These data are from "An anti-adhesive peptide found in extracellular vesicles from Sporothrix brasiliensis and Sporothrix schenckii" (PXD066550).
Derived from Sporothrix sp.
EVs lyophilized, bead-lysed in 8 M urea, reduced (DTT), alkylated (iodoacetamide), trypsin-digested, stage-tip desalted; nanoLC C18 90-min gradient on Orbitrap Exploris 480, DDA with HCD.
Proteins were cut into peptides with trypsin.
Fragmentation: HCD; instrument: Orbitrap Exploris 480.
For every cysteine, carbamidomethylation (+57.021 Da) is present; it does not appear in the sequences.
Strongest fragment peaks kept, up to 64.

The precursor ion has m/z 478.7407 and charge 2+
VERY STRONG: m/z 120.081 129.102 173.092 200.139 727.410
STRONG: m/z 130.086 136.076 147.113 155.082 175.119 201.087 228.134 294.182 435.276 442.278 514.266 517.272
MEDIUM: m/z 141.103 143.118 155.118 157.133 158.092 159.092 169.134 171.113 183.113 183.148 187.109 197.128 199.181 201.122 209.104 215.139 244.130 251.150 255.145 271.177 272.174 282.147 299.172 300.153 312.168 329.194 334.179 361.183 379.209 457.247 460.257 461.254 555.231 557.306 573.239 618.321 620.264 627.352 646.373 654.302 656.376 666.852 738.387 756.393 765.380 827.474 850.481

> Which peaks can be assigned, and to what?
147.113 y1 +K; 294.182 y2 +F; 457.247 y3 +Y; 514.266 y4 +G; 627.352 y5 +L; 756.393 y6 +E; 201.087 b2 +AE; 129.102 y1-H2O; 130.086 y1-NH3; 738.387 y6-H2O; 173.092 a2; 282.147 ELG-H2O internal; 300.153 ELG internal; 334.179 LGY internal; 120.081 imm. F; 136.076 imm. Y

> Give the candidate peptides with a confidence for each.
AEELGYFK
Assignment confidence: very high

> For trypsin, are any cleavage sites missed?
The peptide contains none.

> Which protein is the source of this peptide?
Phosphatidylserine decarboxylase proenzyme 2 (PSD2, A0ABP0BH15, Sporothrix eucalyptigena), residues 1066 to 1073; the same sequence is also encoded elsewhere (other genes: 1).